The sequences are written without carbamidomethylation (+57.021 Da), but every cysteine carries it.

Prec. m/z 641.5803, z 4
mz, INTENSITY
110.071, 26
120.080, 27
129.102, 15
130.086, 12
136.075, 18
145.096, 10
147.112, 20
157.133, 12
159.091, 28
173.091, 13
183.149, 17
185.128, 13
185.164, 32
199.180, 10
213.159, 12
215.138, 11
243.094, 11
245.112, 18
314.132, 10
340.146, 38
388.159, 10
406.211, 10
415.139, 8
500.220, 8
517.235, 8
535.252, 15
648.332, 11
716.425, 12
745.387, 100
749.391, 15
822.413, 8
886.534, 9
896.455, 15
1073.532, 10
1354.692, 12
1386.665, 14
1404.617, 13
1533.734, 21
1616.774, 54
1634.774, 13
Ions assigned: 147.112 y1, 406.211 y3, 535.252 y4, 648.332 y5, 745.387 y6, 213.159 b2, 1073.532 b10, 1386.665 b13, 1533.734 b14, 1634.774 b15, 129.102 y1-H2O, 130.086 y1-NH3, 517.235 y4-H2O, 1616.774 b15-H2O, 185.164 a2, 145.096 internal-AT-CO, 157.133 internal-IA-CO, 173.091 internal-AT, 185.128 internal-IA, 215.138 internal-TI, 314.132 internal-PSE, 110.071 immonium H, 120.080 immonium F
Leading candidate: IVAQATHSQHPSEFTIAPIECVK [0.90]
Mods: only the fixed ones
Chemical formula: C113H179N31O35S
Theoretical neutral mass: 2562.2901 Da
Matched intensity: 65%
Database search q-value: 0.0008
Measured neutral mass: 2562.292 Da

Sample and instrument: Digestion protease: trypsin. The instrument was Q Exactive. Charge deconvolution was applied to those fragments whose charge was readable.